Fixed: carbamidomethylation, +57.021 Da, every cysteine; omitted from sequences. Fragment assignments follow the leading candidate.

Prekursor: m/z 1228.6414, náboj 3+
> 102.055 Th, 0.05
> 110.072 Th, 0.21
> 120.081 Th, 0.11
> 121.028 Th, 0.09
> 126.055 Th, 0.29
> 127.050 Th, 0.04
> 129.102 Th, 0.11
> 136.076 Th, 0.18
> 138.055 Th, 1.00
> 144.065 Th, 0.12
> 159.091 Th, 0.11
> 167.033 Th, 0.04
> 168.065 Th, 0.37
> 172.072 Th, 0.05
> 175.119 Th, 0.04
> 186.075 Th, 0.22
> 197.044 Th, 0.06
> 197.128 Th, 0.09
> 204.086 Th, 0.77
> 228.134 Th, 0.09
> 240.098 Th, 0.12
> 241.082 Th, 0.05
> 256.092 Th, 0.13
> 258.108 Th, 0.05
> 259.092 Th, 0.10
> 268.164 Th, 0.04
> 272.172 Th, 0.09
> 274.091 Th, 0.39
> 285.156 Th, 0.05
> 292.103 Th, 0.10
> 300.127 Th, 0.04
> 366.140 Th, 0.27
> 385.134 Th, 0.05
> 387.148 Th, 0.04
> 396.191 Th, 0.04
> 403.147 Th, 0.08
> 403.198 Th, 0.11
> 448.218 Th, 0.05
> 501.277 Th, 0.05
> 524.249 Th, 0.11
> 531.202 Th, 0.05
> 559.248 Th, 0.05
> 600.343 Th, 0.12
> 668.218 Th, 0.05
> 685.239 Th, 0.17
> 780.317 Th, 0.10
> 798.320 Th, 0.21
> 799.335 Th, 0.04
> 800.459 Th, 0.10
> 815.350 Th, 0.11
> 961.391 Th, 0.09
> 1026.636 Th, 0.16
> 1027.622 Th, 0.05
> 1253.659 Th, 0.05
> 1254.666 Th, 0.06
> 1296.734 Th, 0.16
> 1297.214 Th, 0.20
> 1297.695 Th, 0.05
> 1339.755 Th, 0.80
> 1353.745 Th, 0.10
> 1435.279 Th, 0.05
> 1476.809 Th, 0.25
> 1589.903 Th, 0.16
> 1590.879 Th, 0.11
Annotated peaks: y1 +R = 175.119; y2 +P = 272.172; y5 +TGA = 501.277; y6 +V = 600.343; y8 +TV = 800.459; y10 +II = 1026.636; y13 +PTD = 1339.755; y14 +H = 1476.809; y15 +L = 1589.903; y25²⁺ = 1297.214; y26²⁺ +I = 1353.745; y27²⁺ +Y = 1435.279; b4 = 403.147; b5 +Q = 531.202; b8 +GNL = 815.350; b2-H2O = 127.050; b3-H2O = 256.092; b4-H2O = 385.134; b7-NH3 = 685.239; b8-NH3 = 798.320; b9-NH3 = 961.391; int GNL = 285.156; int QGN = 300.127; int EEQ = 387.148; int GNLY = 448.218; imm E = 102.055; imm H = 110.072; imm Y = 136.076
Proposed peptides: {"GSEEQGNLYIGYTVQVGN(deam)AILHPTDIITVVTGAPR": "70%", "GSEEQGNLYIGYTVQ(deam)VGNAILHPTDIITVVTGAPR": "5%", "another sequence or form": "25%"}

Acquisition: The study's record names Homo sapiens and Mus musculus. The study profiles the proteome of exosomes and exomeres from cancer cell lines, tissue explants, plasma and other bodily fluids to find pan-exosome markers and cancer-specific exosomal protein biomarkers. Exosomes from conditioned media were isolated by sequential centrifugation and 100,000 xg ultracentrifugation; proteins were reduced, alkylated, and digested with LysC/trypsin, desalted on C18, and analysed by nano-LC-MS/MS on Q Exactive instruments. Sample conditions: strain: Pan02 (pancreatic cancer cell line); material: exosomes from cell culture supernatant; extract: sequential ultracentrifugation, tryptic digest. Proteins were subjected to digestion with trypsin. Fragmentation by HCD.